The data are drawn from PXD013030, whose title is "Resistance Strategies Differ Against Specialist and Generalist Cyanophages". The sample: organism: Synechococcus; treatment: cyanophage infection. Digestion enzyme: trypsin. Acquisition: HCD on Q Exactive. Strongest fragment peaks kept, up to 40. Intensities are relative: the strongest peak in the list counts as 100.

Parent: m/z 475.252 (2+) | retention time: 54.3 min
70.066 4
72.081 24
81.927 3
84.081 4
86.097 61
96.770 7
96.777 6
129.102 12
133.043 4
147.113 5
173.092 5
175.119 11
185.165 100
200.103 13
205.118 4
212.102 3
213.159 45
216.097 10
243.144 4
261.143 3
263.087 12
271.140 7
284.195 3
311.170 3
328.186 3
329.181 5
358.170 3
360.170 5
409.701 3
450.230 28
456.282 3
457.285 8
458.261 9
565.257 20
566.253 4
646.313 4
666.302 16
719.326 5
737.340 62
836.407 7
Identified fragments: y(1)+ +R at 175.119, y(4)+ +STS at 450.230, y(5)+ +N[+0.9840] at 565.257, y(6)+ +T at 666.302, y(7)+ +A at 737.340, y(8)+ +V at 836.407, b(2)+ +LV at 213.159, b(3)+ +A at 284.195, y(7)-H2O+ at 719.326, y(7)-H2O++ at 360.170, y(8)-H2O++ at 409.701, a(2)+ at 185.165, int AT at 173.092, immonium V at 72.081, immonium L/I at 86.097
Leading candidate: LVATN[+0.9840]STSR [likely]; else IVATN[+0.9840]STSR [long shot]
The I/L forms fit the peaks equally well.